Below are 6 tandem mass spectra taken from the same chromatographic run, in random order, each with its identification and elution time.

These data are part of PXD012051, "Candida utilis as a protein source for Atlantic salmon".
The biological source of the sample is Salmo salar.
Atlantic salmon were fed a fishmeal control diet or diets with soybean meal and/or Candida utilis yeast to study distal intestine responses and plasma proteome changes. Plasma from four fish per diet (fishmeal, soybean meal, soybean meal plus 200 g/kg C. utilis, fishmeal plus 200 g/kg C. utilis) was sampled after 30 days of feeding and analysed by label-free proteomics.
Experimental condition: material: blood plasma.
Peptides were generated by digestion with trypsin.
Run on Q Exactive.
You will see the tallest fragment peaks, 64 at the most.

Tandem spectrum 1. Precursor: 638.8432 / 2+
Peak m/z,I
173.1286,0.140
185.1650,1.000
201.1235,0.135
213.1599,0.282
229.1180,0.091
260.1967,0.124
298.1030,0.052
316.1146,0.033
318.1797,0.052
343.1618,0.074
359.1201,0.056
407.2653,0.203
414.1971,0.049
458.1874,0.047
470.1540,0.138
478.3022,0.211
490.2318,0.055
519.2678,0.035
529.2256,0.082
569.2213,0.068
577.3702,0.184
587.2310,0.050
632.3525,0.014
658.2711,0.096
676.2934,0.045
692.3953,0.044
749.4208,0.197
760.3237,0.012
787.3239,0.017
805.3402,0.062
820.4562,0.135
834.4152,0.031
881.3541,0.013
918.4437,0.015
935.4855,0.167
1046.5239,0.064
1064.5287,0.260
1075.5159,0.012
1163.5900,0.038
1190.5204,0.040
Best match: LVEDAGDVAFIK
Reliability: almost certain
Marked peaks:
a2	185.1650
b2	213.1599
y10	1064.5287
y4	478.3022
y3	407.2653
y7	749.4208
y5	577.3702
y9	935.4855
internal-VE-CO	201.1235
y8	820.4562
y2	260.1967
internal-VE	229.1180
internal-AGDV	343.1618
y10-H2O	1046.5239
internal-DAGD	359.1201
internal-EDA-H2O	298.1030
internal-VAF	318.1797
y6	692.3953
y11	1163.5900
internal-EDA	316.1146
RT: 75.8 min

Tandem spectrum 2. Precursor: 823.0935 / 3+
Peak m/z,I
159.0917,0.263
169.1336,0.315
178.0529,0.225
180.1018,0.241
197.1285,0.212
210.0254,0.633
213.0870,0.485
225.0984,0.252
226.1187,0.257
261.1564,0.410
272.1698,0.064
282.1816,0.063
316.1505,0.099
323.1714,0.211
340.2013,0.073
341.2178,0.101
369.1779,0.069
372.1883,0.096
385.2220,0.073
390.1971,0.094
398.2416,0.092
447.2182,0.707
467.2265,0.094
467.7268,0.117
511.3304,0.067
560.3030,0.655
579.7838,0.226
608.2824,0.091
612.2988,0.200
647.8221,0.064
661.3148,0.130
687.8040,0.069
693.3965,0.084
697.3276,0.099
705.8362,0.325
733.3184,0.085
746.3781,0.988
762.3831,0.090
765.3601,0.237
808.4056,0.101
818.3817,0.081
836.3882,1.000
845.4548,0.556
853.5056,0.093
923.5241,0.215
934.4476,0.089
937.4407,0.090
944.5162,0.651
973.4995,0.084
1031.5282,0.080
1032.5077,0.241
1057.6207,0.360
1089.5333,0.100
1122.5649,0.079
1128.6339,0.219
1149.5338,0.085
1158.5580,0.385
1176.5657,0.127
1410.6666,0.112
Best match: SHPLNSEAPVGSYAIVVWIGENK
Reliability: almost certain
Marked peaks:
b8	836.3882
y6	746.3781
y4	447.2182
y5	560.3030
y8	944.5162
y7	845.4548
y2	261.1564
b12-H2O	1158.5580
y9	1057.6207
b14++	705.8362
internal-PV-CO	169.1336
immonium W	159.0917
b2	225.0984
b10	1032.5077
b7	765.3601
b12-H2O++	579.7838
y10	1128.6339
internal-PV	197.1285
internal-PLNSEA	612.2988
b13-H2O++	661.3148
b12	1176.5657
b14	1410.6666
b11	1089.5333
b14-NH3++	697.3276
y3-H2O	372.1883
y3	390.1971
b9++	467.2265
b15++	762.3831
b8-H2O	818.3817
internal-VVW	385.2220
RT: 105.6 min

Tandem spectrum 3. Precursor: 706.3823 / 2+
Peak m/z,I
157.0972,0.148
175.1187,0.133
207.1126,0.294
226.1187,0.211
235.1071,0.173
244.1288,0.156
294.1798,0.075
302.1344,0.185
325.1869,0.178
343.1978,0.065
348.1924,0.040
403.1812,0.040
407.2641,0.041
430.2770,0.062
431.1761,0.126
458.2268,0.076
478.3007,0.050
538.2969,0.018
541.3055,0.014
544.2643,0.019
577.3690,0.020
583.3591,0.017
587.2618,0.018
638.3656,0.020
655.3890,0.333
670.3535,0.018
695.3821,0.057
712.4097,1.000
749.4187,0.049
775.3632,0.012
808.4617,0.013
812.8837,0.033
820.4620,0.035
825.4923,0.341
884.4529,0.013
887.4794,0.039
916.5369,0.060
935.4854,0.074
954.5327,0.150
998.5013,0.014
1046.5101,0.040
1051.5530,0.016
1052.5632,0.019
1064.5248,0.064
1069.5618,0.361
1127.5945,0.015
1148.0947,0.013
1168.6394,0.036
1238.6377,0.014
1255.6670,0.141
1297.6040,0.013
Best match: (+43.01)-ISVDEIGPQALAR
Reliability: highly likely
Marked peaks:
y7	712.4097
y10	1069.5618
y8	825.4923
y6	655.3890
b2-H2O	226.1187
internal-SVD	302.1344
b3-H2O	325.1869
b2	244.1288
y9	954.5327
b1	157.0972
y12	1255.6670
y1	175.1187
internal-SVDE	431.1761
b4	458.2268
b3	343.1978
y4	430.2770
y7-NH3	695.3821
y7-NH3++	348.1924
y11	1168.6394
y6-NH3	638.3656
y10-H2O isotope	1052.5632
b5	587.2618
y10-H2O	1051.5530
y5-NH3	541.3055
y12-NH3	1238.6377
y8-NH3	808.4617
RT: 110.2 min

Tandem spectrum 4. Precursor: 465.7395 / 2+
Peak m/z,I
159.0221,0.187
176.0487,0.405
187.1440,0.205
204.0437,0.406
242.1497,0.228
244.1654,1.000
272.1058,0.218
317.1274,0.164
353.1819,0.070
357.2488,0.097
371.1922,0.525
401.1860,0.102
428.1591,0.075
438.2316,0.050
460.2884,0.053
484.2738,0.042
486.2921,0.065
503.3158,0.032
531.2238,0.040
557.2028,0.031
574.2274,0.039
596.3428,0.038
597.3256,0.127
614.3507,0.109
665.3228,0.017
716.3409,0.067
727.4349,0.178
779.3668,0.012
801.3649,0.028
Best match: (+43.01)-C(+57.02)LQEIPK
Reliability: highly likely
Marked peaks:
y2	244.1654
internal-LQE	371.1922
b1	204.0437
a1	176.0487
internal-LQ	242.1497
y6	727.4349
b2	317.1274
y5-NH3	597.3256
y5	614.3507
y3	357.2488
b3-NH3	428.1591
internal-LQE-H2O	353.1819
y4	486.2921
internal-LQEI	484.2738
b4	574.2274
y5-H2O	596.3428
b4-NH3	557.2028
RT: 66.5 min

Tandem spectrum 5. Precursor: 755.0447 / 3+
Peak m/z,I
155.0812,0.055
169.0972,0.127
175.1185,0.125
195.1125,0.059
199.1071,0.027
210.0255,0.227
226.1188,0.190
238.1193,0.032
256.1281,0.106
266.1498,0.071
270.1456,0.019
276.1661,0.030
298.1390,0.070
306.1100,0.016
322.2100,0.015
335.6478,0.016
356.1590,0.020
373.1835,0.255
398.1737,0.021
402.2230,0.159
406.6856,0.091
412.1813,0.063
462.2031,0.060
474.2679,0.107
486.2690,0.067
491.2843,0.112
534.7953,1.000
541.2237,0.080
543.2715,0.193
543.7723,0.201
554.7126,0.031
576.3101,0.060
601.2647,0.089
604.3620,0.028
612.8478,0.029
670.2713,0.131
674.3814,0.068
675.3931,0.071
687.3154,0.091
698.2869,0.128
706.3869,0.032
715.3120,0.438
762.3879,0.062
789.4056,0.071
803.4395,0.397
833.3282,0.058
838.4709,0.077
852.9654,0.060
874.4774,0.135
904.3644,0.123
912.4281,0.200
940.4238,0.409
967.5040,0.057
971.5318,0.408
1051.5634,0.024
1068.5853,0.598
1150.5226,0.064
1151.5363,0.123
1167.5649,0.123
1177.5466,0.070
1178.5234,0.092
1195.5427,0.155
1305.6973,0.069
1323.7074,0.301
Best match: RTN(+0.98)GGNNPQPGTPPAPSSPFLR
Reliability: highly likely
Marked peaks:
y10++	534.7953
y10	1068.5853
b7	715.3120
b9	940.4238
y9	971.5318
y7	803.4395
y13	1323.7074
b3	373.1835
a9	912.4281
internal-PQ	226.1188
y7++	402.2230
b12	1195.5427
y8	874.4774
b7-NH3	698.2869
internal-PA	169.0972
y1	175.1185
internal-PGT	256.1281
b12-NH3	1178.5234
b8++	406.6856
a7	687.3154
b6	601.2647
internal-PPA	266.1498
y13-H2O	1305.6973
y9++	486.2690
y11-H2O++	576.3101
b9-NH3++	462.2031
internal-PP	195.1125
internal-PG	155.0812
internal-PGT-H2O	238.1193
y6	706.3869
internal-TP	199.1071
y10-NH3	1051.5634
b8-NH3++	398.1737
b3-NH3	356.1590
RT: 62.2 min

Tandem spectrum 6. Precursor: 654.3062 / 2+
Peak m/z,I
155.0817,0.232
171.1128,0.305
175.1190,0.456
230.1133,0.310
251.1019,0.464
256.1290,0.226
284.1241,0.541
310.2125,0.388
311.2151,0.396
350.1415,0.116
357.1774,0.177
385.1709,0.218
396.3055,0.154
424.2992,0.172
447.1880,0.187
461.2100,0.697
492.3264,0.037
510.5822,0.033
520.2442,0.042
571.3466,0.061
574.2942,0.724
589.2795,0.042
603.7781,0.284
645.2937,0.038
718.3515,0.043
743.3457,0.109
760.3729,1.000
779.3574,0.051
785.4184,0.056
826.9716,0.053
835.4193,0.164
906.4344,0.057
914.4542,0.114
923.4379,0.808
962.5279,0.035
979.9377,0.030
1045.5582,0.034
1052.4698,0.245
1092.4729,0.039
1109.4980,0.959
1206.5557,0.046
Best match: TPGEYWLGNDR
Reliability: almost certain
Marked peaks:
y6	760.3729
y9	1109.4980
y7	923.4379
y5	574.2942
y4	461.2100
internal-PGE	284.1241
y1	175.1190
a2	171.1128
y10++	603.7781
y8	1052.4698
internal-PG	155.0817
b3	256.1290
b4	385.1709
internal-PGEY	447.1880
a4	357.1774
y6-NH3	743.3457
y10	1206.5557
y9-NH3	1092.4729
parent-H2O++	645.2937
RT: 66.1 min